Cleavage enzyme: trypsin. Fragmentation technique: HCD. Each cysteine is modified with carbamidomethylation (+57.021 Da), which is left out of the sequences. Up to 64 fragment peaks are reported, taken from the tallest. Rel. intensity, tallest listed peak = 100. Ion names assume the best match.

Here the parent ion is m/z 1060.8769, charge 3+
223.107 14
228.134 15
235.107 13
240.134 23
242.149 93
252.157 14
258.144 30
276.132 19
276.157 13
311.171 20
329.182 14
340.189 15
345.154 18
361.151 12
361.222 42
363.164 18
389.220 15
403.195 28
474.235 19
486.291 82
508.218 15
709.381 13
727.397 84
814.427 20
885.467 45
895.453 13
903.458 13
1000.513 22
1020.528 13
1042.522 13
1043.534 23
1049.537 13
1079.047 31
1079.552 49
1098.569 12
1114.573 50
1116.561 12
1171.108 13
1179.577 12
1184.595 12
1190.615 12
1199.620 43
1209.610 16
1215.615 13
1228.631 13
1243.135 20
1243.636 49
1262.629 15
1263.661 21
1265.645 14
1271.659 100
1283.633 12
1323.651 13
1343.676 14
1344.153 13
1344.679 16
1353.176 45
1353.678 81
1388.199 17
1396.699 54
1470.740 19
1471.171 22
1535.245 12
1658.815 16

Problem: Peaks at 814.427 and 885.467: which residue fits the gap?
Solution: Gap 71.040: alanine (A), residue mass 71.037.

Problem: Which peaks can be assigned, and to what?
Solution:
276.157: y2
486.291: y4
727.397: y7
814.427: y8
885.467: y9
1215.615: y12
1043.534: y19²⁺
1079.047: y20²⁺
1114.573: y21²⁺
1171.108: y22²⁺
1199.620: y23²⁺
1243.135: y24²⁺
1271.659: y25²⁺
1353.176: y26²⁺
242.149: b3
389.220: b4
1396.699: b28²⁺
258.144: y2-H2O
709.381: y7-H2O
1190.615: y23-H2O²⁺
1262.629: y25-H2O²⁺
1344.153: y26-H2O²⁺
1344.679: y26-NH3²⁺
361.222: a4
235.107: int(FS)
276.132: int(GAF)
329.182: int(SGLA)
340.189: int(PLE)
363.164: int(GAFS)
1079.552: y20²⁺ 13C
1243.636: y24²⁺ 13C
1353.678: y26²⁺ 13C

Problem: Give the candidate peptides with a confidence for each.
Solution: IGAFSYGSGLAASFFSFRVSKDASPGSPLEK, confident

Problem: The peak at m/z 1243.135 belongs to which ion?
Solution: The signal at m/z 1243.135 corresponds to y24²⁺, namely the last 24 residues (SGLAASFFSFRVSKDASPGSPLEK), charge 2+.

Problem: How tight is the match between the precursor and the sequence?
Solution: Calculated m/z 1060.8715 implies an error of +5.1 ppm.

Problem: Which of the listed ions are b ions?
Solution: b3, b4 and b28.